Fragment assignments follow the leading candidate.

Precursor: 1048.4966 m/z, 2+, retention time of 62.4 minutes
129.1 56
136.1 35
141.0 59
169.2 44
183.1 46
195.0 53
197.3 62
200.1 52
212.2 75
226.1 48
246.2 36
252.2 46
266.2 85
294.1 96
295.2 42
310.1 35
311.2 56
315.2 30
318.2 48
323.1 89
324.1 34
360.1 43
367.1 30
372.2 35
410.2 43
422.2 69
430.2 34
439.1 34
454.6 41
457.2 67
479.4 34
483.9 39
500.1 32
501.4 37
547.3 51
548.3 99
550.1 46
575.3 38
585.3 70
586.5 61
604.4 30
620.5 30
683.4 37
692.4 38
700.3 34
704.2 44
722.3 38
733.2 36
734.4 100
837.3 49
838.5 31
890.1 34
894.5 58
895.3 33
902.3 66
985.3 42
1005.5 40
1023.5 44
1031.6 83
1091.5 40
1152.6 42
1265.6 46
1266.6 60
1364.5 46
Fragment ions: y6 700.3 | y7 +H 837.3 | y8 +G 894.5 | y9 +E 1023.5 | y10 +E 1152.6 | y11 +L 1265.6 | y12 +V 1364.5 | b2 +AG 129.1 | b3 +P 226.1 | b4 +P 323.1 | y4 or b5 422.2 | y5 or b6 585.3 | imm(Y) 136.1 | y7 13C 838.5 | y8 13C 895.3
Proposed peptide: AGPPVYFVLEEGHDYTSSK
Chance of being right: 0.99
Mods: none | Molecular formula: C96H138N22O31 | Mass error: -5.3 ppm | Backbone bonds with an ion: 10 of 18 | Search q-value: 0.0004 | Order not fixed by the main ion series: A1-G2, V5-F7, D14-K19

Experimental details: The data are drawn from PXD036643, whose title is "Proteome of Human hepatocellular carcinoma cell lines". Organism: Homo sapiens. Conditions of this sample: run type: fraction series; strain: HCCLM3; material: cultured cells; health: hepatocellular carcinoma; medium: DMEM with 10% fetal bovine serum; extract: whole-cell lysate tryptic peptides, high-pH reversed-phase fractionated; fraction: 4. For digestion, trypsin was used. Instrument used: Q Exactive HF. Fragmentation used: HCD. Fragments were measured at unit resolution, so match them within 0.5 m/z.